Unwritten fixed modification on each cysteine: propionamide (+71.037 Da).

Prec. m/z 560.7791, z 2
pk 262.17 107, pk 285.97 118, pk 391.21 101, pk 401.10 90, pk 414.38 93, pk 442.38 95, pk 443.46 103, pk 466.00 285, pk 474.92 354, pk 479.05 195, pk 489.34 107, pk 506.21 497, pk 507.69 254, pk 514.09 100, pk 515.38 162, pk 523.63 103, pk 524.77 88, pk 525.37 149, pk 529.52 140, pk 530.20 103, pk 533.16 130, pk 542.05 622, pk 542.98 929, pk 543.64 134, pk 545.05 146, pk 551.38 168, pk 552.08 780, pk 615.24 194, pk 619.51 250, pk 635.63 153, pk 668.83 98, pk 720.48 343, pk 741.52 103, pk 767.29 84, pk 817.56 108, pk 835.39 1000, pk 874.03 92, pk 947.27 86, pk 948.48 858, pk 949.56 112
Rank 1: TALDTLDESR
Posterior probability: 99%
Alternatives: -
Modified residues: none
Monoisotopic mass: 1119.5408 Da
Explained intensity: 50%
Cleavages seen: 7 of 9
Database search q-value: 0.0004
Protein: V-type ATP synthase subunit E (CPZ25_003365, A0A4P9C4W3)
Position in protein: 91-100
Taxon: Eubacterium maltosivorans
Neutral mass: 1119.544 Da
Order taken from the database: T1-A2, S9-R10
Marked peaks: 262.17: y2, 285.97: b3, 391.21: y3, 401.10: b4, 474.92: y8++, 506.21: y4, 552.08: precursor-H2O++, 615.24: b6, 619.51: y5, 720.48: y6, 835.39: y7, 948.48: y8, 949.56: y8 iso1

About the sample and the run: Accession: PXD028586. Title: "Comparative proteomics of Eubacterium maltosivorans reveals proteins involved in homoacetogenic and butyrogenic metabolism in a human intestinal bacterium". Sample: Eubacterium maltosivorans. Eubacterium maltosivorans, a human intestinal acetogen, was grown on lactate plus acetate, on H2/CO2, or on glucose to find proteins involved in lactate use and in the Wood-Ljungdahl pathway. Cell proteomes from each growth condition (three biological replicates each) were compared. Conditions of this sample: material: cells; time: late exponential phase. The digestion used trypsin. Mass spectrometer LTQ Orbitrap, fragmentation CID. Low-resolution MS/MS; allow 0.5 m/z on fragment masses.